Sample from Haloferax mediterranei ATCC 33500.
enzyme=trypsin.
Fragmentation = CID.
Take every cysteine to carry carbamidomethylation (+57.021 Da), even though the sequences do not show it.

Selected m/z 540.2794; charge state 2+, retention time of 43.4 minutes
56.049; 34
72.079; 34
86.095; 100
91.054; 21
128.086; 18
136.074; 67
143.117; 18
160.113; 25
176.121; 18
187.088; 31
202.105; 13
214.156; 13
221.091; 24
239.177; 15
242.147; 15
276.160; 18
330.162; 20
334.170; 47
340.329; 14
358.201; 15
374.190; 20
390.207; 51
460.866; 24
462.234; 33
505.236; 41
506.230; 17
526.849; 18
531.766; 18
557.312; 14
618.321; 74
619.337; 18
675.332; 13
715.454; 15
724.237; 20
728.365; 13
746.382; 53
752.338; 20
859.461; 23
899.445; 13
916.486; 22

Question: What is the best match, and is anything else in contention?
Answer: YGLQLDGGTR (99%)

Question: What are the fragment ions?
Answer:
immonium L/I	86.095
immonium Y	136.074
int(LQ-CO)	214.156
b2	221.091
int(LQ)	242.147
b3	334.170
y4	390.207
b4	462.234
y5	505.236
p-NH3²⁺	531.766
b5-H2O	557.312
y6	618.321
y7-H2O	728.365
y7	746.382
y8	859.461
y9-NH3	899.445
y9	916.486

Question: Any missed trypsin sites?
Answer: Zero.

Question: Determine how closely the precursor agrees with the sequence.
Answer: A theoretical m/z of 540.2776 puts the error at +3.3 ppm.

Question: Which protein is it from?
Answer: Protein-export membrane protein SecD (secD, I3R6A1), residues 46 to 55.

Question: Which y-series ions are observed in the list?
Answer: y4, y5, y6, y7, y8 and y9.